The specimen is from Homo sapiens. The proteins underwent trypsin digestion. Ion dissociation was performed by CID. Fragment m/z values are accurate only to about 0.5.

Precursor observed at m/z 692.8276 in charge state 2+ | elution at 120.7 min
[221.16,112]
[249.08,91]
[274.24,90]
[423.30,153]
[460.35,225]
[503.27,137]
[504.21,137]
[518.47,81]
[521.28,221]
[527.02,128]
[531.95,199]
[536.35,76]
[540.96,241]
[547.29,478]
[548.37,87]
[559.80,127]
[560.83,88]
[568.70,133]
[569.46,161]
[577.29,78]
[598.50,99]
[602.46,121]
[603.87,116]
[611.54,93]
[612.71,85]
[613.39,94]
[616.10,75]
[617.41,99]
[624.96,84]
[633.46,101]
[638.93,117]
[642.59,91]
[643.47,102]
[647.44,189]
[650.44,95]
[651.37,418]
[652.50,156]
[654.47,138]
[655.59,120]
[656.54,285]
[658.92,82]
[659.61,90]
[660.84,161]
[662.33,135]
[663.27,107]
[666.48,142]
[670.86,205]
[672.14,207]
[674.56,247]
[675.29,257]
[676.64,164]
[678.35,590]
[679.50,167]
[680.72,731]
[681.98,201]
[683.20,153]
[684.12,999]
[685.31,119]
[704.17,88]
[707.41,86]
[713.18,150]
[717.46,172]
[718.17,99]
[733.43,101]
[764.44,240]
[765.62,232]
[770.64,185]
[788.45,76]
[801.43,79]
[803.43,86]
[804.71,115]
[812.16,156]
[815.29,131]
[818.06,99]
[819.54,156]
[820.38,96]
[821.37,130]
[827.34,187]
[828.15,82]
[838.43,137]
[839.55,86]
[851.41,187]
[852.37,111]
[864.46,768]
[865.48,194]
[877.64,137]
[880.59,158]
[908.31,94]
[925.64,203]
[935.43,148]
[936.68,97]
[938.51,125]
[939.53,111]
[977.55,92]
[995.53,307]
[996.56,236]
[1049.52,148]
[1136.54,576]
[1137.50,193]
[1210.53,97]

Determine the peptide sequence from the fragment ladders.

A neutral mass of 1383.641 Da follows from the precursor at m/z 692.8276 with charge 2+.

We read the y series from the C-terminus, starting from water plus a proton (19.018):
y2 274.24: +255.22 = a gap that may be R + V (this step gives no order)
y3 460.35: +186.11 = W
y4 547.29: +86.94 = S
y5 678.35: +131.06 = M
y6 864.46: +186.11 = W
y7 935.43: +70.97 = A
y8 1049.52: +114.09 = N
y9 1136.54: +87.02 = S
Final y -> MH+: 248.11 = a gap that may be F + T, or M(+15.99) + T (this step gives no order)

b series (read from the N-terminus; start 1.007, a proton):
b2 249.08: +248.07 = a gap that may be F + T, or M(+15.99) + T (this step gives no order)
b(n) 521.28: +272.20 = residues not identified by this step
b(n) 707.41: +186.13 = W
b(n) 838.43: +131.02 = M
b(n) 1210.53: +372.10 = a mass that would fit W + W
Going from the last b ion to the whole peptide (MH+ minus water): 156.11 = R

Joining the ladders at b 1210.53 and y 274.24: 99.11 = V

From these steps alone: (248.07 Da)SNAWMSWVR.

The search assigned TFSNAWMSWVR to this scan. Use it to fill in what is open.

248.07: TF, 248.116 by calculation
The whole peptide comes to 1383.639 Da, against 1383.641 measured.

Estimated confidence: secure
Assignments: 274.24 [y2 +VR] | 460.35 [y3 +W] | 547.29 [y4 +S] | 678.35 [y5 +M] | 864.46 [y6 +W] | 935.43 [y7 +A] | 1049.52 [y8 +N] | 1136.54 [y9 +S] | 249.08 [b2 +TF] | 521.28 [b5 +SNA] | 707.41 [b6 +W] | 838.43 [b7 +M] | 1210.53 [b10 +SWV] | 503.27 [b5-H2O] | 504.21 [b5-NH3] | 821.37 [b7-NH3] | 221.16 [a2] | 684.12 [parent-H2O++] | 548.37 [y4 isotope] | 679.50 [y5 isotope] | 839.55 [b7 isotope] | 865.48 [y6 isotope] | 1137.50 [y9 isotope]